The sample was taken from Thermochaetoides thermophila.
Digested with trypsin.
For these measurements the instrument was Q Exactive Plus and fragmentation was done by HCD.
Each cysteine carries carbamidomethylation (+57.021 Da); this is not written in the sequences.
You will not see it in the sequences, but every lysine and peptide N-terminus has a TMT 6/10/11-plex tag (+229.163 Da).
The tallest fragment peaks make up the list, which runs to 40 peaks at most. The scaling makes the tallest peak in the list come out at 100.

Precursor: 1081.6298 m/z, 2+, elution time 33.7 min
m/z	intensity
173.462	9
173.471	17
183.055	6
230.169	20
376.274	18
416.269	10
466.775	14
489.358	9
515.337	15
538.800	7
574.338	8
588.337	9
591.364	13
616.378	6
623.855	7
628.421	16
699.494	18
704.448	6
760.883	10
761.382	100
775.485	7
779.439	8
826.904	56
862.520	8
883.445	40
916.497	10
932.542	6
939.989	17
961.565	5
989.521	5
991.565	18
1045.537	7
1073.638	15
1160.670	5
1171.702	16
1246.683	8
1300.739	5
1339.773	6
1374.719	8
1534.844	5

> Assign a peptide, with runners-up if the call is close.
1. SVVIAYEPIWAIGTGK 99%

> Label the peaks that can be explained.
376.274 -> y1 | 591.364 -> y4 | 704.448 -> y5 | 775.485 -> y6 | 961.565 -> y7 | 1171.702 -> y9 | 1300.739 -> y10 | 1534.844 -> y12 | 416.269 -> b2 | 515.337 -> b3 | 628.421 -> b4 | 862.520 -> b6 | 991.565 -> b7 | 574.338 -> y4-NH3 | 230.169 -> tag ion